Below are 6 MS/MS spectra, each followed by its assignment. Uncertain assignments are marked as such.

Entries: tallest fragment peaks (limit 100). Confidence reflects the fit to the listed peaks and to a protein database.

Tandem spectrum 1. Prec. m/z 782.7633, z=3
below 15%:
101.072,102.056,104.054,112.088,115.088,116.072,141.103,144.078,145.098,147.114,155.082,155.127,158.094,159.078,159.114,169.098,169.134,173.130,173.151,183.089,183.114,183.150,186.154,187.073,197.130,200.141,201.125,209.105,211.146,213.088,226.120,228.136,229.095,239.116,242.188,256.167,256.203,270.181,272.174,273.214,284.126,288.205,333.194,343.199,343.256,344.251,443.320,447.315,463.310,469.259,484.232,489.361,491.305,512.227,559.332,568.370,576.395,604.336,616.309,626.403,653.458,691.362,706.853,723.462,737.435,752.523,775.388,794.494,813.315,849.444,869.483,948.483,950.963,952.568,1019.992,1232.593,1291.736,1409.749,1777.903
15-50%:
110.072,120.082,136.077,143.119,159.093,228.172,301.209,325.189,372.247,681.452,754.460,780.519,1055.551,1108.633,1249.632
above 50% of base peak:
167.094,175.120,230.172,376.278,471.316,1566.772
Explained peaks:
  175.120 y1 +R
  288.205 y2 +L
  626.403 y6
  754.460 y7 +Q
  869.483 y8 +D
  1055.551 y10 +GE
  1249.632 y11 +H[Carbamidomethyl]
  706.853 y12 2+ +Y
  1566.772 y14 +PG
  301.209 b1 +[TMT6plex]-A
  372.247 b2 +A
  471.316 b3 +V
  568.370 b4 +P
  681.452 b5 +L
  780.519 b6 +V
  1291.736 b10
  1777.903 b15
  158.094 y1-NH3
  737.435 y7-NH3
  1232.593 y11-NH3
  616.309 y11-H2O 2+
  775.388 y14-NH3 2+
  273.214 a1
  344.251 a2
  443.320 a3
  653.458 a5
  752.523 a6
  141.103 internal-PA-CO
  155.082 internal-PG
  159.078 internal-GE-CO
  169.098 internal-PA
  169.134 internal-VP-CO
  183.150 internal-PL-CO
  187.073 internal-GE
  197.130 internal-VP
  211.146 internal-PL
  226.120 internal-GPA
  512.227 internal-PGYH[Carbamidomethyl]
  101.072 imm(Q)
  102.056 imm(E)
  110.072 imm(H)
  112.088 imm(R-NH3)
  136.077 imm(Y)
  230.172 cleaved tag
Likeliest peptide: [TMT6plex]-AAVPLVPGYH[Carbamidomethyl]GEDQGPALLR (likely, 75%); or other (long shot, 25%)

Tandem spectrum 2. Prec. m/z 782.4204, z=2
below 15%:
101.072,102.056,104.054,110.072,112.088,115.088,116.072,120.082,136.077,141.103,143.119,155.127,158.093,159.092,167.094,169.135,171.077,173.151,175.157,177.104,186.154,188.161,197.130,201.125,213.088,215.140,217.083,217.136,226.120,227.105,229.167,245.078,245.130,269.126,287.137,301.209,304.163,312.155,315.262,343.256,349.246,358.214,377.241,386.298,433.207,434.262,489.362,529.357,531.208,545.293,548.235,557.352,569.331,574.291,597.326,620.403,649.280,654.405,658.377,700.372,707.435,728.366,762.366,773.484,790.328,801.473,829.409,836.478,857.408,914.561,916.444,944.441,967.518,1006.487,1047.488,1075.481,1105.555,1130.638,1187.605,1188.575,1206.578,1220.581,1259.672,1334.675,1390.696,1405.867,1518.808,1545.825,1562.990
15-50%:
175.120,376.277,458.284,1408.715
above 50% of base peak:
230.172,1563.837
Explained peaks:
  376.277 y1 +K[TMT6plex]
  489.362 y2 +L
  620.403 y3 +M
  707.435 y4 +S
  836.478 y5 +E
  967.518 y6 +M
  1187.605 y8 +GY
  377.241 b1 +[TMT6plex]-F
  434.262 b2 +G
  597.326 b3 +Y
  728.366 b4 +M
  857.408 b5 +E
  944.441 b6 +S
  1075.481 b7 +M
  1188.575 b8 +L
  349.246 a1
  569.331 a3
  700.372 a4
  916.444 a6
  1047.488 a7
  1563.837 parent
  102.056 imm(E)
  104.054 imm(M)
  120.082 imm(F)
  136.077 imm(Y)
  230.172 cleaved tag
Likeliest peptide: [TMT6plex]-FGYMESMLK[TMT6plex] (near certain, 99%)

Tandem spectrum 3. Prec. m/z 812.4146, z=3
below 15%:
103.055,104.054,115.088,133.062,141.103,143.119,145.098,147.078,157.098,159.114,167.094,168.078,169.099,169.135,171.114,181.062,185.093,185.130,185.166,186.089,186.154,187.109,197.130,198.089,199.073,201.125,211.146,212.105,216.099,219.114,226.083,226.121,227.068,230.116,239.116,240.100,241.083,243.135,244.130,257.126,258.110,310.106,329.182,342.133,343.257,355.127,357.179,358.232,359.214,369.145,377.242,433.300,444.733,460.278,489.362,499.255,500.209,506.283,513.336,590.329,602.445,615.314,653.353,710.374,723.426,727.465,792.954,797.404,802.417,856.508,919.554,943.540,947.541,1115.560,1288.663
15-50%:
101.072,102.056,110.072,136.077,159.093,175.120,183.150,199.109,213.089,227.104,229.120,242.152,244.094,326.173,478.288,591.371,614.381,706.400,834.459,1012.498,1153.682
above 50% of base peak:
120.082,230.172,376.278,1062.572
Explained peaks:
  147.078 y1 +Q
  377.242 b1 +[TMT6plex]-F
  478.288 b2 +T
  591.371 b3 +I
  706.400 b4 +D
  834.459 b5 +Q
  947.541 b6 +I
  1062.572 b7 +D
  1288.663 b9 +PE
  244.094 y2-NH3
  500.209 y4-H2O
  460.278 b2-H2O
  919.554 a6
  326.173 internal-IDP
  342.133 internal-DPE
  357.179 internal-IDQ
  499.255 internal-IQQE
  615.314 internal-PEVFAA
  101.072 imm(Q)
  102.056 imm(E)
  120.082 imm(F)
  230.172 cleaved tag
Likeliest peptide: [TMT6plex]-FTIDQIDPEVFAAIQQENQ (near certain, 99%)

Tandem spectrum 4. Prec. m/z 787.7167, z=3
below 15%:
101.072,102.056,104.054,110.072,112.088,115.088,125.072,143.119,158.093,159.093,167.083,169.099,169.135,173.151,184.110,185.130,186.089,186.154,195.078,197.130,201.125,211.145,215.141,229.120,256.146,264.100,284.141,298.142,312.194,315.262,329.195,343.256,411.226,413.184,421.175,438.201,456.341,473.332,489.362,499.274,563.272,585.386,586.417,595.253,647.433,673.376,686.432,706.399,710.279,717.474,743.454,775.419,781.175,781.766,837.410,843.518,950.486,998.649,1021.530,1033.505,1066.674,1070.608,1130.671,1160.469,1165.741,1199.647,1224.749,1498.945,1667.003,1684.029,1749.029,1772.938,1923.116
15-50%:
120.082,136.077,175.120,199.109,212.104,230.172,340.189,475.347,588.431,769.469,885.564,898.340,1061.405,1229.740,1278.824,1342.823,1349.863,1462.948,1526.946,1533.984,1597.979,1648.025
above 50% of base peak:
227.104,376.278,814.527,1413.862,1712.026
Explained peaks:
  175.120 y1 +R
  595.253 y5
  710.279 y6 +D
  898.340 y8 +GM
  1061.405 y9 +Y
  1160.469 y10 +V
  343.256 b1 +[TMT6plex]-I
  456.341 b2 +L
  585.386 b3 +E
  686.432 b4 +T
  1070.608 b7 +TPW
  1199.647 b8 +E
  158.093 y1-NH3
  769.469 b5-H2O
  315.262 a1
  102.056 imm(E)
  104.054 imm(M)
  112.088 imm(R-NH3)
  136.077 imm(Y)
  159.093 imm(W)
  230.172 cleaved tag
Likeliest peptide: [TMT6plex]-ILETTPWEVYGMDMSSDR at M+2 (very likely, 90%)

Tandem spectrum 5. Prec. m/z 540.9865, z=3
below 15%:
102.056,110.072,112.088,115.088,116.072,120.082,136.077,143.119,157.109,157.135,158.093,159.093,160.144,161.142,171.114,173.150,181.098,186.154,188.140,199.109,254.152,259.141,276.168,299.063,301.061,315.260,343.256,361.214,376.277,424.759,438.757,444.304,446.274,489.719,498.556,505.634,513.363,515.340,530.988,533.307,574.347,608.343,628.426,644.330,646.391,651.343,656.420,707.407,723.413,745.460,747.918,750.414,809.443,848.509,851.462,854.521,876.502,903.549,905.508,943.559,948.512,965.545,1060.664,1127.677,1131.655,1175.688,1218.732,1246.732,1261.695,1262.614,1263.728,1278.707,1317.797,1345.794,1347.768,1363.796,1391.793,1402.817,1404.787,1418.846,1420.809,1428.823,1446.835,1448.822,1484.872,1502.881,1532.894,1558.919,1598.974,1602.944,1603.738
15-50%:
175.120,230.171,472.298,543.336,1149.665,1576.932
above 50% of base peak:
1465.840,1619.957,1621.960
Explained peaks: -
Likeliest peptide: unknown

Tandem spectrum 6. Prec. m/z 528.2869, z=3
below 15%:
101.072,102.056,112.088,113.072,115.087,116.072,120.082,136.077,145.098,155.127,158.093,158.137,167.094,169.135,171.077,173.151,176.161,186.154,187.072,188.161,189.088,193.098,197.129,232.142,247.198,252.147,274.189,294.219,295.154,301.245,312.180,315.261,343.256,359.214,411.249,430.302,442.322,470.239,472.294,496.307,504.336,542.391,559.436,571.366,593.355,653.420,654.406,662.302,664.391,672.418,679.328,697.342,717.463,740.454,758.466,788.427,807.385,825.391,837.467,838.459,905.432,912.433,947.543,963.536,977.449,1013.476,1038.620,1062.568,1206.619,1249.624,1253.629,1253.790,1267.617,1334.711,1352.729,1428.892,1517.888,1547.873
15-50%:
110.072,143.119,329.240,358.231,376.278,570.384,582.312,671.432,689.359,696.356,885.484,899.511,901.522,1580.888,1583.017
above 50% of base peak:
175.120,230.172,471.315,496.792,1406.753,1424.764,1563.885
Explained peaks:
  175.120 y1 +R
  312.180 y2 +H
  411.249 y3 +V
  582.312 y5 +GN
  696.356 y6 +N
  912.433 y8 +SQ[Deamidated]
  1013.476 y9 +T
  358.231 b1 +[TMT6plex]-Q
  471.315 b2 +L
  570.384 b3 +V
  671.432 b4 +T
  758.466 b5 +S
  158.093 y1-NH3
  295.154 y2-NH3
  679.328 y6-NH3
  653.420 b4-H2O
  654.406 b4-NH3
  740.454 b5-H2O
  542.391 a3
  101.072 imm(Q)
  110.072 imm(H)
  112.088 imm(R-NH3)
  230.172 cleaved tag
Likeliest peptide: [TMT6plex]-QLVTSQ[Deamidated]NGNVHR (very likely, 85%); or [TMT6plex]-QLVTSQN[Deamidated]GNVHR (long shot, 10%)
The peaks do not settle the modification site.

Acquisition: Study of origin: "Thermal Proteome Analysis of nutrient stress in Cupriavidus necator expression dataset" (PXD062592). Derived from Cupriavidus necator H16. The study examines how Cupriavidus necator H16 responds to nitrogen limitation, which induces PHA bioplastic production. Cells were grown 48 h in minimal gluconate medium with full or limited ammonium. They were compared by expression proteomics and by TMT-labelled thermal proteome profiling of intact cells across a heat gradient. Digestion protease: trypsin. The peptides were measured on Q Exactive. Where isotope peaks gave a fragment's charge, it was converted to its singly charged m/z.